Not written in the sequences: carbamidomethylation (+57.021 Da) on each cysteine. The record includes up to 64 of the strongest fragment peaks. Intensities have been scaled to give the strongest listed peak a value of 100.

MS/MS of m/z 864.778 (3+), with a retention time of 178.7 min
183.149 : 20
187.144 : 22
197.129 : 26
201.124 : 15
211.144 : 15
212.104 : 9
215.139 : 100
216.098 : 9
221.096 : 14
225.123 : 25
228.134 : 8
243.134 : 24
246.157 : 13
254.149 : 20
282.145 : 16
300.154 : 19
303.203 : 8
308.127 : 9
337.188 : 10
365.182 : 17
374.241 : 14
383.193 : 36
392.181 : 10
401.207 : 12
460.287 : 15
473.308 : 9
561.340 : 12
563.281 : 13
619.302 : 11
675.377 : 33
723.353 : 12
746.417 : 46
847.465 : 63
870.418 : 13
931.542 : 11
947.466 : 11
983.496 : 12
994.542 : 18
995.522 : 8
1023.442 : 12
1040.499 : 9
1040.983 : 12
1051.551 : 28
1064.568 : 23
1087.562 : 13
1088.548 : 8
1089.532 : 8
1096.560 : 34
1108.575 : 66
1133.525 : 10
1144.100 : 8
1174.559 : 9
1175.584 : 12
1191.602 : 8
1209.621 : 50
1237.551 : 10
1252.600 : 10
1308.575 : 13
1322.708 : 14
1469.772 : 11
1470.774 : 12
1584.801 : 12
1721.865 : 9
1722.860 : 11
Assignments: y2 +AR = 246.157 | y4 +TL = 460.287 | y5 +T = 561.340 | y6 +N = 675.377 | y7 +A = 746.417 | y8 +T = 847.465 | y9 +F = 994.542 | y10 +G = 1051.551 | y11 +G = 1108.575 | y12 +T = 1209.621 | y13 +L = 1322.708 | y14 +F = 1469.772 | y15 +D = 1584.801 | y16 +H = 1721.865 | y20^2 = 1096.560 | y22^2 +GT = 1175.584 | b2 +EI = 243.134 | b3 +G = 300.154 | b4 +T = 401.207 | y12-18 = 1191.602 | y20-64^2 = 1064.568 | y20-18^2 = 1087.562 | b2-18 = 225.123 | b3-18 = 282.145 | b4-18 = 383.193 | b11-18 = 1252.600 | a2 = 215.139 | internal-PI-28 = 183.149 | internal-PI = 211.144 | internal-NT = 216.098 | internal-PIIM(+15.99)HD = 723.353 | y14+i = 1470.774 | y16+i = 1722.860
Proposed peptide: EIGTPIIM(+15.99)HDFLTGGFTANTTLAR (prob. 0.95)
Modifications: oxidation on M8 | Formula: C115H182N30O36S | Explained intensity: 68% | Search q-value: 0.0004

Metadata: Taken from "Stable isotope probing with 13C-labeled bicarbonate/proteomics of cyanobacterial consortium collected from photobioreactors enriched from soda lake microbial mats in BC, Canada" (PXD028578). Sample species: Phormidium sp. OSCR. Experimental condition: material: cell pellet; treatment: 13C-bicarbonate (2% 13C); setting: stirred photobioreactor, 16:8 h light:dark. Cleaved with trypsin. Fragment spectra were generated by HCD and measured on Q Exactive.